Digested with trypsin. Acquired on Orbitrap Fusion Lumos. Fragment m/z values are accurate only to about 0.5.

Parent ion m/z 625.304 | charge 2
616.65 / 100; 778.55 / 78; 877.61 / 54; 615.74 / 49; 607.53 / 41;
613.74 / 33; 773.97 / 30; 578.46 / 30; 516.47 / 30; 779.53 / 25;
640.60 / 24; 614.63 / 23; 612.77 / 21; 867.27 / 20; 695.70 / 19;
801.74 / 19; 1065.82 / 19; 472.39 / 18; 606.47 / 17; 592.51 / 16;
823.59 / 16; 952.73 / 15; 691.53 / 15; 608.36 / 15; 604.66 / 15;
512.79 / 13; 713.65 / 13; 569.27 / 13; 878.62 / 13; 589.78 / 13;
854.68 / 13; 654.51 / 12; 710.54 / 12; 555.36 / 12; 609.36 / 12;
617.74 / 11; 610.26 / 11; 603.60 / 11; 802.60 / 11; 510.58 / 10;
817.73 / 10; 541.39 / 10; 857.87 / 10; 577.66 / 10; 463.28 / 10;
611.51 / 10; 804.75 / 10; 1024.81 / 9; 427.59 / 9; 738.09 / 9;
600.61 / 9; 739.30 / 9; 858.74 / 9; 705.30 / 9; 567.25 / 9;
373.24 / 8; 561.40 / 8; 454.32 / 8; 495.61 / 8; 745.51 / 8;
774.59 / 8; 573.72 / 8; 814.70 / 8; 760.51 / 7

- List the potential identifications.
  DGSIVSLDSNSR
Reliability: very high

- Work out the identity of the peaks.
  373.24 -> b(4) | 454.32 -> b(5)-H2O | 463.28 -> y(4) | 472.39 -> b(5) | 541.39 -> b(6)-H2O | 561.40 -> y(5)-NH3 | 578.46 -> y(5) | 616.65 -> p-H2O^2 | 654.51 -> b(7)-H2O | 691.53 -> y(6) | 760.51 -> y(7)-H2O | 778.55 -> y(7) | 779.53 -> y(7) isotope | 877.61 -> y(8) | 878.62 -> y(8) isotope

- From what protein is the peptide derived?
  P-type Ca(2+) transporter (SELMODRAFT_267711, D8RSK1), residues 540 to 551 (other genes whose proteins hold it: 1).